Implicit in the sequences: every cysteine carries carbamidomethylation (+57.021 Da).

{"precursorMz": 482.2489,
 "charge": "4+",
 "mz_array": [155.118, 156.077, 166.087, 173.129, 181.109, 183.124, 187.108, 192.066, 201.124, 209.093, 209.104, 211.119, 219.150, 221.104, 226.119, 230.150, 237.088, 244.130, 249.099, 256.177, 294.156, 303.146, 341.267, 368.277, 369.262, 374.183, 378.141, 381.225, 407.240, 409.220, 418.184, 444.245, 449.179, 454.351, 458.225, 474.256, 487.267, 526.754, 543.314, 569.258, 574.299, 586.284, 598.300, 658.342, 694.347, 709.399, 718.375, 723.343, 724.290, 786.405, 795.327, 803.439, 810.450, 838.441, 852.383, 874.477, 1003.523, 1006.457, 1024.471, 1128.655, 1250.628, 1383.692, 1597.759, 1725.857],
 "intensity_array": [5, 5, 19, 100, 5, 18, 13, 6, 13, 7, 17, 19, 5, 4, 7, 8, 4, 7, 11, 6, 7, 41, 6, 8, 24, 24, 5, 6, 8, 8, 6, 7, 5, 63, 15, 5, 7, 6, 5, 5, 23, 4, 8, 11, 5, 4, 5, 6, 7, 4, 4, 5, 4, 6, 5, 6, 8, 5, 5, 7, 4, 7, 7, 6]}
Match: SIKDVDQHEATKSIAHF
P(correct): 99%
Other possibilities: none found
Mods: none; Intensity explained: 51%; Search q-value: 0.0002; From protein: Small ribosomal subunit protein eS19 (rps-19, O18650); Location: 6-22; Protein's organism: Caenorhabditis elegans; Measured neutral mass: 1924.966 Da; Order not shown by the fragments: S1-I2, T11-K12
Peak labels: y1 166.09 | y2 303.15 | y3 374.18 | y4 487.27 | y5 574.30 | y7 803.44 | y8 874.48 | y9 1003.52 | y14 1597.76 | y15 1725.86 | b2 201.12 | b4 444.25 | b5 543.31 | b6 658.34 | b7 786.41 | b9++ 526.75 | y11-H2O 1250.63 | a2 173.13 | internal AH-CO 181.11 | internal AH 209.10 | internal TK 230.15 | internal KD 244.13 | internal SIAH 409.22 | internal KDVD 458.23

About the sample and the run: Sample from Caenorhabditis elegans. Peptides were produced with chymotrypsin as the protease.